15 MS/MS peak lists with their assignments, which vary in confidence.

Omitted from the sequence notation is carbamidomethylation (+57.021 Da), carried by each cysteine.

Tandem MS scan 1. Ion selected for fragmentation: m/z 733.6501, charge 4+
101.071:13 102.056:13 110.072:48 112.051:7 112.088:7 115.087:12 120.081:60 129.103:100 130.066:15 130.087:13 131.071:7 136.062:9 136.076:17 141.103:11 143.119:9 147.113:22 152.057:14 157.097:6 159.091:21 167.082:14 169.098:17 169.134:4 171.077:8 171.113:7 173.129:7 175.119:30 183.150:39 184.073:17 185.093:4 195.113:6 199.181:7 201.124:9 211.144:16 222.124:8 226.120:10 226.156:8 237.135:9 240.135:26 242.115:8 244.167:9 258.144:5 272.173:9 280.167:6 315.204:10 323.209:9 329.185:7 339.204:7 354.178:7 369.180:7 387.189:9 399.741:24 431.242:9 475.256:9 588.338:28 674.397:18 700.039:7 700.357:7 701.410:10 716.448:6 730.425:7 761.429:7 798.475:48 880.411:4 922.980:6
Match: EKEVQKPQQPPKPAVAS(ph)PLPILEQAK picked at isotope +1
Est. probability: 90%
Fragment assignments:
m/z 147.113: y1
m/z 475.256: y4
m/z 588.338: y5
m/z 798.475: y7
m/z 399.741: y7 2+
m/z 258.144: b2
m/z 387.189: b3
m/z 129.103: y1-H2O
m/z 130.087: y1-NH3
m/z 201.124: y2-NH3
m/z 329.185: y3-NH3
m/z 240.135: b2-H2O
m/z 369.180: b3-H2O
m/z 185.093: b3-H2O 2+
m/z 102.056: a1
m/z 323.209: internal PPK
m/z 339.204: internal PAVA
m/z 354.178: internal PQQ
m/z 101.071: Imm-Q

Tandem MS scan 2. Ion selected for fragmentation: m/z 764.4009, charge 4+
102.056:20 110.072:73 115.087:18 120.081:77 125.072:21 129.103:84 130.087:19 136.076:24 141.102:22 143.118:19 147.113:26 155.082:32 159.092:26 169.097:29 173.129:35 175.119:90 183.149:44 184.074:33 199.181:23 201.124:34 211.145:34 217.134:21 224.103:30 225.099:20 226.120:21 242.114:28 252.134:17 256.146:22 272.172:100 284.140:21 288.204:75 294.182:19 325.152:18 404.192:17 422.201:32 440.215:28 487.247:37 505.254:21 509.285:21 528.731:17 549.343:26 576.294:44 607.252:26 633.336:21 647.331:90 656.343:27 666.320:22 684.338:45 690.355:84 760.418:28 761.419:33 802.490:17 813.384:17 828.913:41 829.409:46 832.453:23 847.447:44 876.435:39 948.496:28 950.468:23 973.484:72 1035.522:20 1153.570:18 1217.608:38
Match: LPPVAALAS(ph)PSSILPPGSTPFPWGGSNSLR picked at isotope +1
Est. probability: 80%
Alternatives: another sequence or form [20%]
Fragment assignments:
m/z 175.119: y1
m/z 288.204: y2
m/z 633.336: y6
m/z 690.355: y7
m/z 876.435: y8
m/z 973.484: y9
m/z 487.247: y9 2+
m/z 1217.608: y11
m/z 828.913: y16 2+
m/z 211.145: b2
m/z 549.343: b6
m/z 802.490: b9-H3PO4
m/z 1153.570: b12-H2O
m/z 183.149: a2
m/z 224.103: internal PGS-H2O
m/z 242.114: internal PGS
m/z 252.134: internal PPG
m/z 294.182: internal PPV
m/z 440.215: internal PPGST
m/z 120.081: Imm-F
m/z 159.092: Imm-W
m/z 829.409: y16 2+ isotope

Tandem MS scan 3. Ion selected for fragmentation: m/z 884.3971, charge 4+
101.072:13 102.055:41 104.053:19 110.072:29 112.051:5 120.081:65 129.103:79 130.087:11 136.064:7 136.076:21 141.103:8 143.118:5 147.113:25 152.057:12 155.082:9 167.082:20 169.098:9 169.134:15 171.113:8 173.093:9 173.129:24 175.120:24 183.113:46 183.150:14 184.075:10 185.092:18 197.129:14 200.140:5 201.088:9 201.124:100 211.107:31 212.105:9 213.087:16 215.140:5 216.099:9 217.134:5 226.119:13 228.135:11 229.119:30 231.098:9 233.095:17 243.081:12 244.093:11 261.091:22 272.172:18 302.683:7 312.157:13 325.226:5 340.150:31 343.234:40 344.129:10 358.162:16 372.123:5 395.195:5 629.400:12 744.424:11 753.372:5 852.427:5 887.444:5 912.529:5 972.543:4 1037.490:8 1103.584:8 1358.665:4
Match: EVEMETVNEDEVKEATKDDS(ph)AMEVDSAKPVK picked at isotope +2
Est. probability: 50%
Alternatives: EVEMET(ph)VNEDEVKEATKDDSAMEVDSAKPVK picked at isotope +2 [20%]; EVEMETVNEDEVKEAT(ph)KDDSAMEVDSAKPVK picked at isotope +2 [20%]
Fragment assignments (top candidate):
m/z 147.113: y1
m/z 343.234: y3
m/z 629.400: y6
m/z 744.424: y7
m/z 972.543: y9
m/z 1103.584: y10
m/z 229.119: b2
m/z 358.162: b3
m/z 129.103: y1-H2O
m/z 130.087: y1-NH3
m/z 325.226: y3-H2O
m/z 1358.665: y13-H3PO4
m/z 887.444: y17-H3PO4 2+
m/z 211.107: b2-H2O
m/z 340.150: b3-H2O
m/z 102.055: a1
m/z 201.124: a2
m/z 104.053: Imm-M

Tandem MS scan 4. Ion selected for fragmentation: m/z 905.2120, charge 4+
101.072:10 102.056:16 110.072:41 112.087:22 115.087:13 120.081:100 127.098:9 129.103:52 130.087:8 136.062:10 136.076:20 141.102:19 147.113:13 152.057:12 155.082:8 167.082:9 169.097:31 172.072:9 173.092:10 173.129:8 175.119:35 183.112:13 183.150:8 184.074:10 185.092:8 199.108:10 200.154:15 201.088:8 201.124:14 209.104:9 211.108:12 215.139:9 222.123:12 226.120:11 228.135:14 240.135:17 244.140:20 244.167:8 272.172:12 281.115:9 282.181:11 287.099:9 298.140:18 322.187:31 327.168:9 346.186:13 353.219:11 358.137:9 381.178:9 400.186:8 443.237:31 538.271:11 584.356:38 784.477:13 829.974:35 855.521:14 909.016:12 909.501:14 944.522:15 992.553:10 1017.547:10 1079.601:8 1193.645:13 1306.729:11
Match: INGDAPSRPQT(ph)PAETLASAPALALNSHASLPSRPK picked at isotope +2
Est. probability: 55%
Alternatives: INGDAPS(ph)RPQTPAETLASAPALALNSHASLPSRPK picked at isotope +2 [25%]; another sequence or form [20%]
Fragment assignments (top candidate):
m/z 147.113: y1
m/z 244.167: y2
m/z 584.356: y5
m/z 784.477: y7
m/z 855.521: y8
m/z 992.553: y9
m/z 1079.601: y10
m/z 1193.645: y11
m/z 1306.729: y12
m/z 829.974: y16 2+
m/z 909.016: y18 2+
m/z 944.522: y19 2+
m/z 228.135: b2
m/z 400.186: b4
m/z 129.103: y1-H2O
m/z 130.087: y1-NH3
m/z 211.108: b2-NH3
m/z 240.135: internal APA
m/z 282.181: internal PAL
m/z 287.099: internal NGD
m/z 298.140: internal PAE
m/z 327.168: internal ASAP
m/z 353.219: internal APAL
m/z 358.137: internal NGDA
m/z 101.072: Imm-Q
m/z 102.056: Imm-E
m/z 110.072: Imm-H
m/z 112.087: Imm-R-NH3

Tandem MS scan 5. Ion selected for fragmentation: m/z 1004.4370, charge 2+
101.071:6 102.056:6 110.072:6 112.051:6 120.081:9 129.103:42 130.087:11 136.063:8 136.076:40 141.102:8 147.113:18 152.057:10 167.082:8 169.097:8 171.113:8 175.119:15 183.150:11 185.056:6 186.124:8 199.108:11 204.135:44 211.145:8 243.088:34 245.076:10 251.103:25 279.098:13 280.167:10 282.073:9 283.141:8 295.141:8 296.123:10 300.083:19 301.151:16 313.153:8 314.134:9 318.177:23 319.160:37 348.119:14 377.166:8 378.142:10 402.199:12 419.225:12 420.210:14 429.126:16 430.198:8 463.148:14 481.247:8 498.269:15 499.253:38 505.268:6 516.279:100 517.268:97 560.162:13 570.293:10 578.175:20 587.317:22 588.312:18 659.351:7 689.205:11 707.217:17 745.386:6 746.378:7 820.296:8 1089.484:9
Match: PIS(ph)PEGGNTNGDAAAAKDDK
Est. probability: 60%
Alternatives: another sequence or form [40%]
Fragment assignments:
m/z 147.113: y1
m/z 377.166: y3
m/z 505.268: y4
m/z 211.145: b2
m/z 378.142: b3
m/z 129.103: y1-H2O
m/z 130.087: y1-NH3
m/z 280.167: b3-H3PO4
m/z 183.150: a2
m/z 102.056: Imm-E

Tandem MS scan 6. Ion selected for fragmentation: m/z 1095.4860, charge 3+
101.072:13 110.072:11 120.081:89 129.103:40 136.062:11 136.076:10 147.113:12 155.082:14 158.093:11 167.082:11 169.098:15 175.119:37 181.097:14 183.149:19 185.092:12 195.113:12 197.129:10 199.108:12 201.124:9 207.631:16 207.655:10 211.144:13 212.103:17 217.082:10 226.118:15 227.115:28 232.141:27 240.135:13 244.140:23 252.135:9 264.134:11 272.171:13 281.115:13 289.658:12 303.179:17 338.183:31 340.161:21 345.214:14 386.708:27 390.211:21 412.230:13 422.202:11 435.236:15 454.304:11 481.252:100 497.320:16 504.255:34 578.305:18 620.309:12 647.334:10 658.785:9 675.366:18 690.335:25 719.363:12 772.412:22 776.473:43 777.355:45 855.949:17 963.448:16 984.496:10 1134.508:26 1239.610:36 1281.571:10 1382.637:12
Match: SRPAS(ph)PPPPPTFSTNGGGDTFGNWSWNSAGR picked at isotope +2
Est. probability: 99%
Fragment assignments:
m/z 175.119: y1
m/z 232.141: y2
m/z 303.179: y3
m/z 390.211: y4
m/z 504.255: y5
m/z 690.335: y6
m/z 777.355: y7
m/z 963.448: y8
m/z 1134.508: y10
m/z 1281.571: y11
m/z 1382.637: y12
m/z 244.140: b2
m/z 412.230: b4
m/z 158.093: y1-NH3
m/z 227.115: b2-NH3
m/z 481.252: b5-H3PO4
m/z 281.115: b5-H2O 2+
m/z 578.305: b6-H3PO4
m/z 289.658: b6-H3PO4 2+
m/z 675.366: b7-H3PO4
m/z 338.183: b7-H3PO4 2+
m/z 772.412: b8-H3PO4
m/z 386.708: b8-H3PO4 2+
m/z 435.236: b9-H3PO4 2+
m/z 169.098: internal PA
m/z 181.097: internal PT-H2O
m/z 195.113: internal PP
m/z 199.108: internal PT
m/z 217.082: internal DT
m/z 120.081: Imm-F

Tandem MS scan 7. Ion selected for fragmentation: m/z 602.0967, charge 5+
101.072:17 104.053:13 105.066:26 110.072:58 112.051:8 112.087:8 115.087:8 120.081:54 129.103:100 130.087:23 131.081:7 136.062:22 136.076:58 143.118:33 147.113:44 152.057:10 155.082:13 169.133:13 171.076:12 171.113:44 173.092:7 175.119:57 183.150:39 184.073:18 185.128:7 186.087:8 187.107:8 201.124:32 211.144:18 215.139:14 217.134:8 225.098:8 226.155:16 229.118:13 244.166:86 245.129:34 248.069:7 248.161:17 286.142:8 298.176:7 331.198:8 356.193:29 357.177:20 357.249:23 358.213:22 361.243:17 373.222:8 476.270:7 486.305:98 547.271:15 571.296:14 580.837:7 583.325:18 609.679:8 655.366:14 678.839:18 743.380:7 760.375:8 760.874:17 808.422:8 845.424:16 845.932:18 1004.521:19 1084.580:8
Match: LGLDAILGQSSTAVSNTDGKTS(ph)PVGSHSPK picked at isotope +2
Est. probability: 10%
Alternatives: LGLDAILGQS(ph)STAVSNTDGKTSPVGSHSPK picked at isotope +2 [10%]; LGLDAILGQSS(ph)TAVSNTDGKTSPVGSHSPK picked at isotope +2 [10%]; LGLDAILGQSSTAVS(ph)NTDGKTSPVGSHSPK picked at isotope +2 [10%]; another sequence or form [60%]
Fragment assignments (top candidate):
m/z 147.113: y1
m/z 244.166: y2
m/z 331.198: y3
m/z 356.193: y7 2+
m/z 171.113: b2
m/z 129.103: y1-H2O
m/z 130.087: y1-NH3
m/z 226.155: y2-H2O
m/z 143.118: a2
m/z 286.142: internal GLD
m/z 357.177: internal GLDA
m/z 101.072: Imm-Q
m/z 110.072: Imm-H

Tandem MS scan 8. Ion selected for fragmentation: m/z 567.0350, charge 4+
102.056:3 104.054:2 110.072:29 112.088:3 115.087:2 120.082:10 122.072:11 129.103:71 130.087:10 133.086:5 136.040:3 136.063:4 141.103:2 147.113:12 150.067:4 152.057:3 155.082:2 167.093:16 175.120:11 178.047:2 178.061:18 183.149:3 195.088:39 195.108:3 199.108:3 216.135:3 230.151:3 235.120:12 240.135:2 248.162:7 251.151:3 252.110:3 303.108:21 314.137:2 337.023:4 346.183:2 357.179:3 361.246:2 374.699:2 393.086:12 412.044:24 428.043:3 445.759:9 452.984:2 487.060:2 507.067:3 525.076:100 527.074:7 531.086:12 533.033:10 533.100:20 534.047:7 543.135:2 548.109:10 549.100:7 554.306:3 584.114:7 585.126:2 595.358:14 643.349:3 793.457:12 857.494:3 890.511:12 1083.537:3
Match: GHGTGLRS(ph)PESSKPPTPHLTK picked at isotope +1
Est. probability: 60%
Alternatives: GHGTGLRSPESS(ph)KPPTPHLTK picked at isotope +1 [15%]; GHGT(ph)GLRSPESSKPPTPHLTK picked at isotope +1 [10%]; GHGTGLRSPES(ph)SKPPTPHLTK picked at isotope +1 [5%]
Fragment assignments (top candidate):
m/z 147.113: y1
m/z 248.162: y2
m/z 361.246: y3
m/z 595.358: y5
m/z 793.457: y7
m/z 890.511: y8
m/z 445.759: y8 2+
m/z 195.088: b2
m/z 252.110: b3
m/z 129.103: y1-H2O
m/z 130.087: y1-NH3
m/z 230.151: y2-H2O
m/z 374.699: b8-H3PO4 2+
m/z 167.093: a2
m/z 314.137: internal PES
m/z 102.056: Imm-E
m/z 110.072: Imm-H
m/z 112.088: Imm-R-NH3

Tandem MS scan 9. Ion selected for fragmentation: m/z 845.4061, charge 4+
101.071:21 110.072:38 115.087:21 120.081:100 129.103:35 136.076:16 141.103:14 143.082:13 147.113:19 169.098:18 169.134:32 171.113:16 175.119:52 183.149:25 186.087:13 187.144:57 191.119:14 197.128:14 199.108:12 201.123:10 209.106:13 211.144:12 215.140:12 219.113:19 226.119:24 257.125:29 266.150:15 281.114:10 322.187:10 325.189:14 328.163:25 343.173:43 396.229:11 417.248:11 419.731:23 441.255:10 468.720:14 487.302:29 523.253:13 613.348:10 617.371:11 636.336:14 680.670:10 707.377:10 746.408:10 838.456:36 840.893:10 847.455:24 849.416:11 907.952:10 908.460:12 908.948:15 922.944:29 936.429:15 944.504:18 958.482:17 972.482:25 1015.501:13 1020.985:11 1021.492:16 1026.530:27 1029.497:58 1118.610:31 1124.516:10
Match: QDGTRPQTPMRPGTSSFVNPVSTPQGS(ph)PSKR picked at isotope +1
Est. probability: 90%
Fragment assignments:
m/z 175.119: y1
m/z 487.302: y4
m/z 936.429: y8
m/z 468.720: y8 2+
m/z 1124.516: y10
m/z 328.163: b6 2+
m/z 849.416: b16 2+
m/z 922.944: b17 2+
m/z 972.482: b18 2+
m/z 1029.497: b19 2+
m/z 613.348: y6-H3PO4
m/z 838.456: y8-H3PO4
m/z 419.731: y8-H3PO4 2+
m/z 1026.530: y10-H3PO4
m/z 1020.985: b19-NH3 2+
m/z 101.071: a1
m/z 120.081: Imm-F
m/z 1021.492: b19-NH3 2+ isotope

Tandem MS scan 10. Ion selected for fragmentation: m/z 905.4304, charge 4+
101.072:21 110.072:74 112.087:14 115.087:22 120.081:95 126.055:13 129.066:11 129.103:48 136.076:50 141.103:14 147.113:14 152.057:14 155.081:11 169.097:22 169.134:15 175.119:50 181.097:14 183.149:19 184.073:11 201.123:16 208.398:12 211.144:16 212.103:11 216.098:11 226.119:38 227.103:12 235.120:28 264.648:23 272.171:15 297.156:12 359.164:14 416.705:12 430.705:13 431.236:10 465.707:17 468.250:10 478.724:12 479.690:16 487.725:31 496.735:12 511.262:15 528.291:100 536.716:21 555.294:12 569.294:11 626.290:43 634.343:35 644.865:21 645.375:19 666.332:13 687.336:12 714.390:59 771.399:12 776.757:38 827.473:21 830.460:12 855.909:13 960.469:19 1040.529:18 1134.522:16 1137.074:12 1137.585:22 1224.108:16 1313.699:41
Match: DSRPTS(ph)PHNVSSPVTYRPMDPQNFLSVPGAAGR picked at isotope +1
Est. probability: 65%
Alternatives: DSRPT(ph)SPHNVSSPVTYRPMDPQNFLSVPGAAGR picked at isotope +1 [20%]; another sequence or form [15%]
Fragment assignments (top candidate):
m/z 175.119: y1
m/z 431.236: y5
m/z 528.291: y6
m/z 264.648: y6 2+
m/z 714.390: y8
m/z 827.473: y9
m/z 1313.699: y13
m/z 1137.074: y21 2+
m/z 1224.108: y23 2+
m/z 359.164: b3
m/z 479.690: b8 2+
m/z 536.716: b9 2+
m/z 511.262: y6-NH3
m/z 626.290: b6-H3PO4
m/z 430.705: b8-H3PO4 2+
m/z 487.725: b9-H3PO4 2+
m/z 129.066: internal GA
m/z 155.081: internal PG
m/z 201.123: internal VT
m/z 226.119: internal PQ
m/z 235.120: internal PH
m/z 297.156: internal PGAA
m/z 101.072: Imm-Q
m/z 110.072: Imm-H
m/z 112.087: Imm-R-NH3
m/z 120.081: Imm-F
m/z 136.076: Imm-Y
m/z 1137.585: y21 2+ isotope

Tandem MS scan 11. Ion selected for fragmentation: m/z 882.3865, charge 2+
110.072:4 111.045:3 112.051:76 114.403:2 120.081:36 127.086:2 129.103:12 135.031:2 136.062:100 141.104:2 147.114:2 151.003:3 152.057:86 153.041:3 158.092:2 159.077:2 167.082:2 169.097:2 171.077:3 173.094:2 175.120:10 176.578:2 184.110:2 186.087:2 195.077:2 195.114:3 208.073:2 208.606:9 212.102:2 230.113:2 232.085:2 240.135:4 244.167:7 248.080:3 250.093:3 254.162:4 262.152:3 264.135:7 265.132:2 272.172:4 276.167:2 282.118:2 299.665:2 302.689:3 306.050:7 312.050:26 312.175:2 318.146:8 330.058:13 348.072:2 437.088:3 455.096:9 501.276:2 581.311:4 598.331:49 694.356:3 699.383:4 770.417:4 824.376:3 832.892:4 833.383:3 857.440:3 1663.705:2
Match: STFTSTS(ph)NSATPPQTR picked at isotope +1
Est. probability: 20%
Alternatives: STFTS(ph)TSNSATPPQTR picked at isotope +1 [20%]; STFT(ph)STSNSATPPQTR picked at isotope +1 [20%]; STFTST(ph)SNSATPPQTR picked at isotope +1 [10%]; another sequence or form [30%]
Fragment assignments (top candidate):
m/z 175.120: y1
m/z 276.167: y2
m/z 501.276: y4
m/z 598.331: y5
m/z 699.383: y6
m/z 770.417: y7
m/z 857.440: y8
m/z 158.092: y1-NH3
m/z 581.311: y5-NH3
m/z 171.077: b2-H2O
m/z 318.146: b3-H2O
m/z 832.892: prec-H3PO4 2+
m/z 120.081: Imm-F

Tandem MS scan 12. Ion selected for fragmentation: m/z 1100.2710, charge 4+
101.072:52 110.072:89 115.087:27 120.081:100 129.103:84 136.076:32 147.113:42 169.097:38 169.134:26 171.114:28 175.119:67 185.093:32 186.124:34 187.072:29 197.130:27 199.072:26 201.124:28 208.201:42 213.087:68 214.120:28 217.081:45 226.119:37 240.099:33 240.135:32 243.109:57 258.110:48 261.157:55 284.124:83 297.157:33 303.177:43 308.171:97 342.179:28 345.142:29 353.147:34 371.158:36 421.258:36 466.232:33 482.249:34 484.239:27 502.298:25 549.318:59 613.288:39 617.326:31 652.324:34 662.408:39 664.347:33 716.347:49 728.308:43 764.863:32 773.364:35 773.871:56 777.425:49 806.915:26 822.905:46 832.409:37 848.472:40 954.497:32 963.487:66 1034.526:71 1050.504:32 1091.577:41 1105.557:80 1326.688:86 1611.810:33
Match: LGHLQLDADAAS(ph)EQNVLPDASLEDTTPSTPQFSHLDQLNK picked at isotope +2
Est. probability: 99%
Fragment assignments:
m/z 147.113: y1
m/z 261.157: y2
m/z 502.298: y4
m/z 617.326: y5
m/z 954.497: y8
m/z 1326.688: y11
m/z 1611.810: y14
m/z 171.114: b2
m/z 308.171: b3
m/z 421.258: b4
m/z 549.318: b5
m/z 662.408: b6
m/z 777.425: b7
m/z 848.472: b8
m/z 963.487: b9
m/z 482.249: b9 2+
m/z 1034.526: b10
m/z 1105.557: b11
m/z 129.103: y1-H2O
m/z 652.324: b13-H3PO4 2+
m/z 716.347: b14-H3PO4 2+
m/z 773.364: b15-H3PO4 2+
m/z 822.905: b16-H3PO4 2+
m/z 185.093: internal PS
m/z 186.124: internal NV-CO
m/z 187.072: internal DA
m/z 199.072: internal DT-H2O
m/z 201.124: internal SL
m/z 213.087: internal PD
m/z 214.120: internal NV
m/z 217.081: internal DT
m/z 226.119: internal PQ
m/z 240.099: internal EQ-H2O
m/z 243.109: internal QN
m/z 258.110: internal EQ
m/z 284.124: internal PDA
m/z 342.179: internal QNV
m/z 371.158: internal PDAS
m/z 484.239: internal PDASL
m/z 613.288: internal PDASLE
m/z 101.072: Imm-Q
m/z 110.072: Imm-H
m/z 120.081: Imm-F
m/z 773.871: b15-H3PO4 2+ isotope

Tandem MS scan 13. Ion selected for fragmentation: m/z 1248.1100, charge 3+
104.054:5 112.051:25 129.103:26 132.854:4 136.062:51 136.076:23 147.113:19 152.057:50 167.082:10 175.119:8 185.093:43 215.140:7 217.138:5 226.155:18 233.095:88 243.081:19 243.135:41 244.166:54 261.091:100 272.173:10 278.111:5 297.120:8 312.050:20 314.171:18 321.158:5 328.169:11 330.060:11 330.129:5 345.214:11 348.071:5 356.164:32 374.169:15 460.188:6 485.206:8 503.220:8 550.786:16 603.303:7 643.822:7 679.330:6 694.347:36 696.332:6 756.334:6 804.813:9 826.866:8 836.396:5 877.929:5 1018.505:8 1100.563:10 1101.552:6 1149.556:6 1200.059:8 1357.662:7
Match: EMIEAGGYADS(ph)DEDS(ph)EDES(ph)DAGEGPSKQEETPK
Est. probability: 30%
Alternatives: EMIEAGGY(ph)ADS(ph)DEDS(ph)EDESDAGEGPSKQEETPK [20%]; EMIEAGGY(ph)ADS(ph)DEDSEDES(ph)DAGEGPSKQEETPK [15%]; EMIEAGGY(ph)ADSDEDS(ph)EDES(ph)DAGEGPSKQEETPK [15%]; another sequence or form [20%]
Fragment assignments (top candidate):
m/z 147.113: y1
m/z 244.166: y2
m/z 345.214: y3
m/z 603.303: y5
m/z 1100.563: y10
m/z 550.786: y10 2+
m/z 643.822: y12 2+
m/z 1357.662: y13
m/z 679.330: y13 2+
m/z 261.091: b2
m/z 374.169: b3
m/z 503.220: b4
m/z 129.103: y1-H2O
m/z 226.155: y2-H2O
m/z 243.081: b2-H2O
m/z 356.164: b3-H2O
m/z 485.206: b4-H2O
m/z 233.095: a2
m/z 167.082: internal PS-H2O
m/z 185.093: internal PS
m/z 215.140: internal IE-CO
m/z 243.135: internal IE
m/z 314.171: internal IEA
m/z 104.054: Imm-M
m/z 136.076: Imm-Y

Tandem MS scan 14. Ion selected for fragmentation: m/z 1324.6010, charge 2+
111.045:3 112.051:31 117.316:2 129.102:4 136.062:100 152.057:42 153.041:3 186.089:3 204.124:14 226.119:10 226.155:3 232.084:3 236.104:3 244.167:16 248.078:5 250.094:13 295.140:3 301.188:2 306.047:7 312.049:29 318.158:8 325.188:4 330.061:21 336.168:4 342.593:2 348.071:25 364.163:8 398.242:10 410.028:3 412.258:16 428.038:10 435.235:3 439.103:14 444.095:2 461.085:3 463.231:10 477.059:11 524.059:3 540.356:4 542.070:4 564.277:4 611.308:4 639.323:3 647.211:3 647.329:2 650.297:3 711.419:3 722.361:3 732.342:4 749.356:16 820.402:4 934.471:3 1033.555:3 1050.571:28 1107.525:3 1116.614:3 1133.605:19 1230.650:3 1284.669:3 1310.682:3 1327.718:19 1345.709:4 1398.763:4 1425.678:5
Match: NATSS(ph)PQVTNAAPPT(ph)PNQGNKPAPK picked at isotope +1
Est. probability: 35%
Alternatives: NAT(ph)SSPQVTNAAPPT(ph)PNQGNKPAPK picked at isotope +1 [25%]; NATS(ph)SPQVTNAAPPT(ph)PNQGNKPAPK picked at isotope +1 [25%]; another sequence or form [15%]
Fragment assignments (top candidate):
m/z 244.167: y2
m/z 412.258: y4
m/z 540.356: y5
m/z 711.419: y7
m/z 1050.571: y10
m/z 1425.678: y13
m/z 186.089: b2
m/z 129.102: y1-H2O
m/z 226.155: y2-H2O
m/z 1033.555: y10-NH3
m/z 1133.605: y11-H3PO4
m/z 1230.650: y12-H3PO4
m/z 1327.718: y13-H3PO4
m/z 1398.763: y14-H3PO4
m/z 325.188: internal PQV
m/z 639.323: internal PNQGNK

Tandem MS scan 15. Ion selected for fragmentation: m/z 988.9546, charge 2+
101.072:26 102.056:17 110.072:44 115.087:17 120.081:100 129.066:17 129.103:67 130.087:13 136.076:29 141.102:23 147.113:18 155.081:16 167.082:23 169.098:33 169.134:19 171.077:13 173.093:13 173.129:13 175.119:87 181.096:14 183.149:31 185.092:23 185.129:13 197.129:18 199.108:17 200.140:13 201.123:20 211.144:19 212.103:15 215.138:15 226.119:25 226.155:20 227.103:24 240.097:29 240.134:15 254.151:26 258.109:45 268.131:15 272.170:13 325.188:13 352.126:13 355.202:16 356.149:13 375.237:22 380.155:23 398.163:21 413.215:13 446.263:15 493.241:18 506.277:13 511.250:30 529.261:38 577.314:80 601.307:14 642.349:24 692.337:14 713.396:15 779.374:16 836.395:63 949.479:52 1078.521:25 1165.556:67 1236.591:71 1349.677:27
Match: SSTLS(ph)ALASELGSDAMSIR picked at isotope +1
Est. probability: 70%
Alternatives: S(ph)STLSALASELGSDAMSIR picked at isotope +1 [10%]; SST(ph)LSALASELGSDAMSIR picked at isotope +1 [10%]
Fragment assignments (top candidate):
m/z 175.119: y1
m/z 375.237: y3
m/z 506.277: y4
m/z 577.314: y5
m/z 692.337: y6
m/z 779.374: y7
m/z 836.395: y8
m/z 949.479: y9
m/z 1078.521: y10
m/z 1165.556: y11
m/z 1236.591: y12
m/z 1349.677: y13
m/z 258.109: b3-H2O
m/z 529.261: b6-H3PO4
m/z 642.349: b7-H3PO4
m/z 352.126: internal LS(ph)A
m/z 102.056: Imm-E

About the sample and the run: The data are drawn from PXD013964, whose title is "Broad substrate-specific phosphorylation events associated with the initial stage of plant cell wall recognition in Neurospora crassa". Sample: Neurospora crassa. Proteins were cut into peptides with trypsin. Data acquired on Q Exactive.